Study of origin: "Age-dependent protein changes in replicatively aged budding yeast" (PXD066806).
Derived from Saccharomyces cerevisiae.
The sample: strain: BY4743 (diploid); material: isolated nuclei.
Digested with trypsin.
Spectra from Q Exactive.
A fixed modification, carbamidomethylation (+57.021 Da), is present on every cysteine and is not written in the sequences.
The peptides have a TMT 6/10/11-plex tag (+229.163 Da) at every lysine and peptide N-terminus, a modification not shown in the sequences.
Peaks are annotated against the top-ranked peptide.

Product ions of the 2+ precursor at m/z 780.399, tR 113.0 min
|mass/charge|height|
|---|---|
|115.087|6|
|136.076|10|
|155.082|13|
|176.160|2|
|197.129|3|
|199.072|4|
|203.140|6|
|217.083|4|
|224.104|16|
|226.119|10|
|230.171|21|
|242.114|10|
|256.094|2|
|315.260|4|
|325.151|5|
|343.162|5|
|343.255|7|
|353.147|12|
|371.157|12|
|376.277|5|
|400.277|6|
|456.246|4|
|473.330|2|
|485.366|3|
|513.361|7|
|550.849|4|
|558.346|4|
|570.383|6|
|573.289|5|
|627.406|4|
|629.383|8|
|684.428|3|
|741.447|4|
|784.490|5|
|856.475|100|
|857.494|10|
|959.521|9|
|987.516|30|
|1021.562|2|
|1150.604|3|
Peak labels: 856.475 [b8]; 987.516 [b9]; 230.171 [whole tag]; 224.104 [int(PGS-H2O)]; 155.082 [int(PG)]; 371.157 [int(PGSE)]; 242.114 [int(PGS)]; 959.521 [a9]; 513.361 [b3]; 343.255 [b1]; 570.383 [b4]; 400.277 [b2]; 203.140 [y2]; 573.289 [y6]; 627.406 [b5]; 741.447 [b7]; 199.072 [int(SE-H2O)]; 315.260 [a1]; 217.083 [int(SE)]; 485.366 [a3]; 684.428 [b6]
Proposed sequence: LGLGGGGDMPGSELA
ID confidence: 99%
Theoretical neutral mass: 1558.7864 Da
Cleavage: one end was not made by the enzyme
Residues whose order the peaks leave open: P10-E13, L14-A15